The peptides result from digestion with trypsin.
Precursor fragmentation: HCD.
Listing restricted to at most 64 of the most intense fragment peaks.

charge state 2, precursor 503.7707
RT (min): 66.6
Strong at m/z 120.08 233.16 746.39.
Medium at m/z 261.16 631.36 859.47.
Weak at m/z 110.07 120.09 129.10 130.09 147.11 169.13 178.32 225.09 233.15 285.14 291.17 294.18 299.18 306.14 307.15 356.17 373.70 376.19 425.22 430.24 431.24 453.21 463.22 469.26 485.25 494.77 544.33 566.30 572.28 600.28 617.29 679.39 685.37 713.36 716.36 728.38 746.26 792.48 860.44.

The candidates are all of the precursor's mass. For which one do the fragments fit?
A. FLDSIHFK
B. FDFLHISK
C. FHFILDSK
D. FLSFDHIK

Answer: A
b and y ions that find a matching peak: 14 for A, 4 for B, 5 for C and 7 for D.

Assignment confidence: confident
Identified fragments: 110.07 (H immonium), 120.08 (F immonium), 129.10 (y1-H2O), 130.09 (y1-NH3), 147.11 (y1), 233.16 (a2), 261.16 (b2), 285.14 (int(HF)), 294.18 (y2), 373.70 (y6 2+), 376.19 (b3), 430.24 (y7 2+), 431.24 (y3), 453.21 (int(DSIH)), 463.22 (b4), 485.25 (int(SIHF)), 544.33 (y4), 631.36 (y5), 685.37 (a6), 713.36 (b6), 728.38 (y6-H2O), 746.39 (y6), 859.47 (y7), 860.44 (b7)